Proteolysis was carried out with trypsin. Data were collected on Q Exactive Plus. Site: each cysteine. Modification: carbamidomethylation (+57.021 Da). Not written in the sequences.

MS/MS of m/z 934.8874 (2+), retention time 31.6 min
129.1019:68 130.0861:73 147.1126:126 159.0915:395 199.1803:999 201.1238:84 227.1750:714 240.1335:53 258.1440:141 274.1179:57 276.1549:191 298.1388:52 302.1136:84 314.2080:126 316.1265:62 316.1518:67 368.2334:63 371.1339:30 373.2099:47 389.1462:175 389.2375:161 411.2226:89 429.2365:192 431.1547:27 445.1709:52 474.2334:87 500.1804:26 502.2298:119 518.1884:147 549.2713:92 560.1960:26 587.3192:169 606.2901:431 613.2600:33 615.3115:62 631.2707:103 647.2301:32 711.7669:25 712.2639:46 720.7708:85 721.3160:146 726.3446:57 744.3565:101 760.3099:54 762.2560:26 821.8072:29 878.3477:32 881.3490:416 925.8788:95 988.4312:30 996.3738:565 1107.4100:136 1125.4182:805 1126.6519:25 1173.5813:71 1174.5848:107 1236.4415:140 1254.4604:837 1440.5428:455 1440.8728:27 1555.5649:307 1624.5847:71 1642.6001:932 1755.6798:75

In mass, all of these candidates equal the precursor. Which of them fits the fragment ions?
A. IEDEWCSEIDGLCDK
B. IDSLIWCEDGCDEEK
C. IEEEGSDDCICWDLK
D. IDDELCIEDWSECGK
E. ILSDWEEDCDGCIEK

E - ILSDWEEDCDGCIEK. In terms of matched b and y ions, the counts are 3 for A, 8 for B, 4 for C, 5 for D and 23 for E.

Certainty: confident, 99%
Peak assignments: y1-H2O at 129.10; y1-NH3 at 130.09; y1 at 147.11; W immonium at 159.09; a2 at 199.18; int(LS) at 201.12; b2 at 227.18; y2-H2O at 258.14; int(DW-CO) at 274.12; y2 at 276.15; int(LSD-H2O) at 298.14; int(DW) at 302.11; b3 at 314.21; int(WE) at 316.13; int(LSD) at 316.15; int(SDW-H2O) at 371.13; int(SDW) at 389.15; y3 at 389.24; b4-H2O at 411.22; b4 at 429.24; int(DWE) at 431.15; int(WEE) at 445.17; int(LSDW) at 502.23; int(SDWE) at 518.19; y4 at 549.27; int(DWEE) at 560.20; a5 at 587.32; y5 at 606.29; b5 at 615.31; y11-H2O 2+ at 711.77; y11-NH3 2+ at 712.26; y11 2+ at 720.77; y6 at 721.32; b6-H2O at 726.34; b6 at 744.36; y13 2+ at 821.81; y14 2+ at 878.35; y7 at 881.35; precursor-H2O 2+ at 925.88; b8 at 988.43; y8 at 996.37; y9-H2O at 1107.41; y9 at 1125.42; y10-H2O at 1236.44; y10 at 1254.46; y11 at 1440.54; y12 at 1555.56; y13-H2O at 1624.58; y13 at 1642.60; y14 at 1755.68